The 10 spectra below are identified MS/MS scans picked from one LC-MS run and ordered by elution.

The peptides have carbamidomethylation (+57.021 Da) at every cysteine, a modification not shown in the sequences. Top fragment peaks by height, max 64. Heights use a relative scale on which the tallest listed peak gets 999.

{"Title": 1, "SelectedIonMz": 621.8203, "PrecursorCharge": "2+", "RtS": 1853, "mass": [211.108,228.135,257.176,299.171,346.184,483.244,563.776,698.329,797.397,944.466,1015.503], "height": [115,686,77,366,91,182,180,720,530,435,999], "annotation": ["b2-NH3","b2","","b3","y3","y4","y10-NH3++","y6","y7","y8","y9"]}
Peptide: VQAFVSQHGNR
Match probability: 0.99
Formula: C53H83N19O16 | Mass error: -0.4 ppm | Matched intensity: 98% | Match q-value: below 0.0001 | Protein: Threonine synthase (thrC, P29363) | Order not fixed by the main ion series: V1-Q2, S6-Q7, G9-R11

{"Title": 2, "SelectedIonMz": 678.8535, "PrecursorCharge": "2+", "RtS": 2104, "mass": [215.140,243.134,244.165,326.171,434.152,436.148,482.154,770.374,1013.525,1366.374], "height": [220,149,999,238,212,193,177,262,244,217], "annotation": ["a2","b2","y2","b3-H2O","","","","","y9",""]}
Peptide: ELTPVDTNKDPK
Match probability: 0.90
Formula: C58H97N15O22 | Mass error: -0.6 ppm | Matched intensity: 64% | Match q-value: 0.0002 | Protein: Ribonuclease 3 (rnc, Q9XCX9) | Order not fixed by the main ion series: E1-L2, P4-D10, P11-K12

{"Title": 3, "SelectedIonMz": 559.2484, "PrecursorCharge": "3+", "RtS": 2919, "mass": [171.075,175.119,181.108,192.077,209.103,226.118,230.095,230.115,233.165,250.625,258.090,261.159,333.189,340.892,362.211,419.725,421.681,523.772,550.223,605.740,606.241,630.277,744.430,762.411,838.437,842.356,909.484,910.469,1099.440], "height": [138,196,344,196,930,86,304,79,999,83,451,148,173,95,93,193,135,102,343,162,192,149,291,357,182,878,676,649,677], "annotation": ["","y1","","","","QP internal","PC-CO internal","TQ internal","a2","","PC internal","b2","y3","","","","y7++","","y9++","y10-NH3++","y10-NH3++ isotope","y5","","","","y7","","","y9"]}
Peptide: FLSTQPCPDCHGTR
Match probability: 0.90
Formula: C69H106N22O23S2 | Mass error: -0.5 ppm | Matched intensity: 53% | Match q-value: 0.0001 | Protein: UvrABC system protein A (uvrA, Q9HWG0) | Order not fixed by the main ion series: F1-L2, S3-Q5, P6-C7, P8-D9, C10-H11, G12-T13

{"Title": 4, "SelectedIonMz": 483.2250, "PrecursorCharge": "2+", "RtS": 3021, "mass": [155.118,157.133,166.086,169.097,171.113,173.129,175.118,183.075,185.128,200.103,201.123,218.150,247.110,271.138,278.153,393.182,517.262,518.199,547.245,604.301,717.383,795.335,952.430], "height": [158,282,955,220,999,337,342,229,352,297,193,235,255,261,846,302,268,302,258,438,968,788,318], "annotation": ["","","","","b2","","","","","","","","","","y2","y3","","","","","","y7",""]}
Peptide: AVEMAADMK
Match probability: 0.90
Formula: C39H68N10O14S2 | Mass error: -0.4 ppm | Matched intensity: 31% | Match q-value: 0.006 | Protein: NADH-quinone oxidoreductase subunit G (nuoG, Q9I0J6) | Order not fixed by the main ion series: A1-V2, E3-A6, M8-K9

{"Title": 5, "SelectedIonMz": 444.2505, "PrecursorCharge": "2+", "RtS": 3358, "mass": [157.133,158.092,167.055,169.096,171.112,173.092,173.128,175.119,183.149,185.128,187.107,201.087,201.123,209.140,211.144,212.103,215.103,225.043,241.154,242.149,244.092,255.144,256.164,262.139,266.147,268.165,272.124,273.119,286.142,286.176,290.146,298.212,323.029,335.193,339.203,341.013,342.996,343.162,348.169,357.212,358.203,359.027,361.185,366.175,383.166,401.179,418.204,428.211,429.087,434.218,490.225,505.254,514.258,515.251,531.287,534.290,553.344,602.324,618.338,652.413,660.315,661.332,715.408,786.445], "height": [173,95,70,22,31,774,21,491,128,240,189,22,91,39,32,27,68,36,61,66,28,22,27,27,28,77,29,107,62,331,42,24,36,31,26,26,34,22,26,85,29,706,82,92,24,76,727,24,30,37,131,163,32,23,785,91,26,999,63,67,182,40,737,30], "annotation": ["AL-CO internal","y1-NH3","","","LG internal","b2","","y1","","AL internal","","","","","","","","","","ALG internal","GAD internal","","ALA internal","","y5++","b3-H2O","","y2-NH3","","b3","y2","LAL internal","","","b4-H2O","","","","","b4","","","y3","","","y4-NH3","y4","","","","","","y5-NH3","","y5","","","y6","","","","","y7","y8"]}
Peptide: TALALGADR
Match probability: 0.99
Formula: C37H66N12O13 | Mass error: -0.9 ppm | Matched intensity: 68% | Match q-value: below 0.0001 | Protein: Electron transfer flavoprotein subunit beta (etfB, Q9HZP6) | Order not fixed by the main ion series: none

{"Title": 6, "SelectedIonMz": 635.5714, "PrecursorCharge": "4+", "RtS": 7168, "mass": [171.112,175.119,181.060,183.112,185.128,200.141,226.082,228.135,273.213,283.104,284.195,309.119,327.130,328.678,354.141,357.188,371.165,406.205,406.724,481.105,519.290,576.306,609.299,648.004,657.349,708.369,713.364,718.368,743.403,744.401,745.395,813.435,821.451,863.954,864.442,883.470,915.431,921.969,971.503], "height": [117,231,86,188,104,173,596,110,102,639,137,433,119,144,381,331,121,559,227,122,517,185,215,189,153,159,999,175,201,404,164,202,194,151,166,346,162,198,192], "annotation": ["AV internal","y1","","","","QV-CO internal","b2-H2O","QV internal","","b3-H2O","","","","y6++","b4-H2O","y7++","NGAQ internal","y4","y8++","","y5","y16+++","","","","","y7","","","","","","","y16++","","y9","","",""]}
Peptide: ENGAQVVDIRDPQSFAVGHISGSR
Match probability: 0.90
Formula: C107H171N35O37 | Mass error: -0.4 ppm | Matched intensity: 59% | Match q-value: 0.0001 | Protein: Thiosulfate sulfurtransferase GlpE (glpE, Q9I5U8) | Order not fixed by the main ion series: E1-D8, I9-F15, S21-S23

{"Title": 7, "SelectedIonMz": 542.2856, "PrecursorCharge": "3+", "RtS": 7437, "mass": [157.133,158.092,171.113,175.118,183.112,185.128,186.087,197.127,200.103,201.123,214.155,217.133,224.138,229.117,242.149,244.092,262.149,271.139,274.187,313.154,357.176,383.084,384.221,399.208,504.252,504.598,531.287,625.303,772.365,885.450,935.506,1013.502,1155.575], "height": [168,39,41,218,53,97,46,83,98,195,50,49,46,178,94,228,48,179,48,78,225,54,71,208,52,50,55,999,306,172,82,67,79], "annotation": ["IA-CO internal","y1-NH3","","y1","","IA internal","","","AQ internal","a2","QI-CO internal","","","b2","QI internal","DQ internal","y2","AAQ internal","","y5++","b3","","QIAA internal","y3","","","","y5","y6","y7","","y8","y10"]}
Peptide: LDQIAAQLFPEHSR
Match probability: 0.99
Formula: C72H113N21O22 | Mass error: -1.2 ppm | Matched intensity: 85% | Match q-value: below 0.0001 | Protein: Ribosomal large subunit pseudouridine synthase D (rluD, P33640) | Order not fixed by the main ion series: L1-D2, P10-E11

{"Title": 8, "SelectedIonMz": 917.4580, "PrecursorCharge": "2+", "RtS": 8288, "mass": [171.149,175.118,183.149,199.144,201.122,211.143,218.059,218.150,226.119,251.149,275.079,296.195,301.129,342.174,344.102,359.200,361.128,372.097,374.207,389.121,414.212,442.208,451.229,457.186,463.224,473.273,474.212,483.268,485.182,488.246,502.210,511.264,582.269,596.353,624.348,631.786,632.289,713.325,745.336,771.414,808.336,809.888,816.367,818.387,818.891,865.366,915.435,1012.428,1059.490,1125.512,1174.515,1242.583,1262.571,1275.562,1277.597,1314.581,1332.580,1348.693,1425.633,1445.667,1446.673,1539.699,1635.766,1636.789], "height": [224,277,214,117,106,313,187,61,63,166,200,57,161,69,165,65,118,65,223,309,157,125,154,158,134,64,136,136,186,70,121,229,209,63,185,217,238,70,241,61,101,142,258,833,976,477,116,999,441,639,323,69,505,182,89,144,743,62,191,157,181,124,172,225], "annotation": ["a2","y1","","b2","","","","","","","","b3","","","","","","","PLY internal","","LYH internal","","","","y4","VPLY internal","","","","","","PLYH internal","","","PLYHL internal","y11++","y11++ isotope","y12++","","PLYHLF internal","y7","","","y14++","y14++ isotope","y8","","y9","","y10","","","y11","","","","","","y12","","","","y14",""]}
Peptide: VVPLYHLFGSEENSSR
Match probability: 0.99
Formula: C82H124N22O26 | Mass error: -2.3 ppm | Matched intensity: 50% | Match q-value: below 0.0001 | Protein: NADH-quinone oxidoreductase subunit G (nuoG, Q9I0J6) | Order not fixed by the main ion series: S10-E12, N13-S15
Likely co-fragmented peptide: CGGNLGTDGSVAYMFER, charge 2, m/z 917.40; its peaks: b2 218.059, b3 275.079, b4 389.121, y3 451.229, y4 582.269, y6 816.367, y7 915.435, y9 1059.490, y10 1174.515, y11 1275.562, y12 1332.580, y13 1445.667

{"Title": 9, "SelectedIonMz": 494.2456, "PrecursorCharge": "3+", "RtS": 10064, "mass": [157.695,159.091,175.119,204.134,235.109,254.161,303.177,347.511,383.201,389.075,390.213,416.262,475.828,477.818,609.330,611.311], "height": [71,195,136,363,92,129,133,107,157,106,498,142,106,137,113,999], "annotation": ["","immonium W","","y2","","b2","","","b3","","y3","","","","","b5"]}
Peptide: RPELDFDAFWGK
Match probability: 0.90
Formula: C70H97N17O19 | Mass error: +0.2 ppm | Matched intensity: 67% | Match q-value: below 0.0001 | Protein: Methionine--tRNA ligase (metG, Q9HYC7) | Order not fixed by the main ion series: R1-P2, L4-D5, F6-F9, G11-K12

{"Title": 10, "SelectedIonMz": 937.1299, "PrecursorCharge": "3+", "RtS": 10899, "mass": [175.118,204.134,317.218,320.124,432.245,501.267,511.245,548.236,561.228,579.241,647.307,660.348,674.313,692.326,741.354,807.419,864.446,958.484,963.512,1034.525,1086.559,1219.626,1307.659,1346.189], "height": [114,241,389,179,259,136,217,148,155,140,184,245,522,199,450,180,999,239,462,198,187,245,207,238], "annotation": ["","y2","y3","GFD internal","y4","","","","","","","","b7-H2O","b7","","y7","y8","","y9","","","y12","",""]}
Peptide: IGTEGAYPPFNGIDASGQAVGFDLDIGK
Match probability: 0.90
Formula: C126H189N31O42 | Mass error: +2.6 ppm | Matched intensity: 56% | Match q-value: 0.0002 | Protein: Amino acid (Lysine/arginine/ornithine/histidine/octopine) ABC transporter periplasmic binding protein (PA5153, Q9HU31) | Order not fixed by the main ion series: I1-Y7, P8-S16, G17-A19, F22-L24, G27-K28

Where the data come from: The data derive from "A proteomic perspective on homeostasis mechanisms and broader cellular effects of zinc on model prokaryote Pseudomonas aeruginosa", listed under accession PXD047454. The sample material stems from Pseudomonas aeruginosa PAO1. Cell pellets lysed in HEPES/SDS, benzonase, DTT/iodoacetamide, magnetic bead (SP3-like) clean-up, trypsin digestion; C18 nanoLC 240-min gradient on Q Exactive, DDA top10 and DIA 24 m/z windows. Conditions of this sample: material: cells; medium: M9 minimal medium; time: 16 h (mid-log phase). The enzyme used for digestion was trypsin. Instrument of acquisition: Q Exactive.